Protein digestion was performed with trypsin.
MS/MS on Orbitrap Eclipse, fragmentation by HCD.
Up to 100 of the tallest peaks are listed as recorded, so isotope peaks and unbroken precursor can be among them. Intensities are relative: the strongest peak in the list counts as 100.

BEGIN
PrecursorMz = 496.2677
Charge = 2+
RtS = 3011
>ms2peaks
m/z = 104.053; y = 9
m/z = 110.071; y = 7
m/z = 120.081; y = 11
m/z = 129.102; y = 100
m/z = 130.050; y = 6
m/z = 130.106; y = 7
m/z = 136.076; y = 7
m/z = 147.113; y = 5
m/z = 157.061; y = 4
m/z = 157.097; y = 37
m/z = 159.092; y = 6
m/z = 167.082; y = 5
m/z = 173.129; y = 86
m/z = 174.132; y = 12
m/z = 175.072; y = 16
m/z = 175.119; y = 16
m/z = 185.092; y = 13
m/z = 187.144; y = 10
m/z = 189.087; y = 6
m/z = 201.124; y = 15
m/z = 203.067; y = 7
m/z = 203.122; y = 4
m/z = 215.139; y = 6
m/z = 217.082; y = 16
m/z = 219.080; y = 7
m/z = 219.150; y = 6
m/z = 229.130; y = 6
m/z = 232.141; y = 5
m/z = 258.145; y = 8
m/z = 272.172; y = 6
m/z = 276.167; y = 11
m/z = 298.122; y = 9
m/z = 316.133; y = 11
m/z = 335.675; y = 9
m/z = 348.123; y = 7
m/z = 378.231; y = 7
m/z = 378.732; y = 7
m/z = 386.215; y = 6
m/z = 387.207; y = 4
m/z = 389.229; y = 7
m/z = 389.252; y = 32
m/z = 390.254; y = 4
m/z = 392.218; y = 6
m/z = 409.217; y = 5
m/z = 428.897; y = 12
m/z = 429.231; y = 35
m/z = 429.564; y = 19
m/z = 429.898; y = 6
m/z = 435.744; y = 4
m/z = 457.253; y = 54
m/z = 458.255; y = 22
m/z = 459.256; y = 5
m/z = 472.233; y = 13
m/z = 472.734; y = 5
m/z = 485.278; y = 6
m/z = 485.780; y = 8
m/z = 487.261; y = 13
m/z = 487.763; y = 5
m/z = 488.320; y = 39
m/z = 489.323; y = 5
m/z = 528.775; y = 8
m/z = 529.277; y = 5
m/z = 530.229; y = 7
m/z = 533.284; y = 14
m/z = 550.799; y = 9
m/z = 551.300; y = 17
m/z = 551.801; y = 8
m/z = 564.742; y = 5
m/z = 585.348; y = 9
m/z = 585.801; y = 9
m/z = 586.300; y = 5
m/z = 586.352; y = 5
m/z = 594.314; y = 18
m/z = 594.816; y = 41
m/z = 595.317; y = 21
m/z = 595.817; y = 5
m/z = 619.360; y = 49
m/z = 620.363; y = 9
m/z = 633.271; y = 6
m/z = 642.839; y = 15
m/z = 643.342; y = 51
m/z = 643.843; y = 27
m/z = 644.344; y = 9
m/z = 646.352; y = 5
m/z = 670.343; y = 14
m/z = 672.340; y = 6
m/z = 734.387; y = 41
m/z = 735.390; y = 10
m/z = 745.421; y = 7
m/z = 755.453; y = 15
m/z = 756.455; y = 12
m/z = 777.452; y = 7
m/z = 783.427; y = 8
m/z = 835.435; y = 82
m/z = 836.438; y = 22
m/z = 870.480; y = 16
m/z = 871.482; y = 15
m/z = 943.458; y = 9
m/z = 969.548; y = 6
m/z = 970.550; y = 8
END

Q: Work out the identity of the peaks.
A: 104.053 is imm(M), 129.102 is a2+, 130.106 is a2+ M+1, 157.097 is b2+, 175.119 is y1+, 258.145 is b3+, 276.167 is y2+, 348.123 is TDM internal, 389.252 is y3+, 390.254 is y3+ M+1, 409.217 is y7-H2O++, 487.261 is p-H2O++, 487.763 is p-H2O++ M+1, 488.320 is y4+, 489.323 is y4+ M+1, 619.360 is y5+, 620.363 is y5+ M+1, 734.387 is y6+, 735.390 is y6+ M+1, 835.435 is y7+, 836.438 is y7+ M+1

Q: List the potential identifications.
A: GVTDMVITR 0.99
Looks chimeric with: DSNNLC(cam)LHFNPR, 3+, precursor 496.24. Ions: 203.067 is b2+, 272.172 is y2+, 386.215 is y3+, 533.284 is y4+, 670.343 is y5+, 783.427 is y6+, 943.458 is y7+